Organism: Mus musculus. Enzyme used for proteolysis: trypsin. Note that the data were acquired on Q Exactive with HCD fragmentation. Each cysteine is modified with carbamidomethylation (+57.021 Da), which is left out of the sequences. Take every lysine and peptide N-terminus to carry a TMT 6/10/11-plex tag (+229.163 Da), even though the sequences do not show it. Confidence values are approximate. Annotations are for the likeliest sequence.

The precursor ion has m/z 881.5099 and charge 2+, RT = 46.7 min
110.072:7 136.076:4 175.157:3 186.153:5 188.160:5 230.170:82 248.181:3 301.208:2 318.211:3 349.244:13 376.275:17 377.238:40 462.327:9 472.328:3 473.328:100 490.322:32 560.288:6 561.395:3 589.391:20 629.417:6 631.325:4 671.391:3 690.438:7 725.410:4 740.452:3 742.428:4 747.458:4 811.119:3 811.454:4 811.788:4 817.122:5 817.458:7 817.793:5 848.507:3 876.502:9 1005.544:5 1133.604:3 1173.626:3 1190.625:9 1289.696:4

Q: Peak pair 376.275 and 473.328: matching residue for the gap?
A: Between the peaks lies a gap of 97.053, matching proline (P), for which the residue mass is 97.053.

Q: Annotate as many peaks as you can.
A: y(1) 376.275; y(2) 473.328; y(4) 629.417; y(9) 1173.626; b(1) 377.238; b(2) 490.322; b(3) 589.391; b(4) 690.438; b(5) 747.458; b(6) 876.502; b(7) 1005.544; b(8) 1133.604; b(9) 1190.625; b(10) 1289.696; y(5)-NH3 740.452; a(1) 349.244; a(2) 462.327; a(3) 561.395; a(6) 848.507; tag ion 230.170

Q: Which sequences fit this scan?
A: FIVTGEEQGVPK (99%)

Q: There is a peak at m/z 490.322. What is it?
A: m/z 490.322 is labelled b(2), which refers to the first 2 residues (FI), charge 1+.

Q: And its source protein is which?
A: Methylmalonyl-CoA mutase, mitochondrial (Mmut, P16332), residues 197 to 208.

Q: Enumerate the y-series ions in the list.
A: y1, y2, y4 and y9.

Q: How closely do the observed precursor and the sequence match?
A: Error -1.5 ppm vs. calculated m/z 881.5112.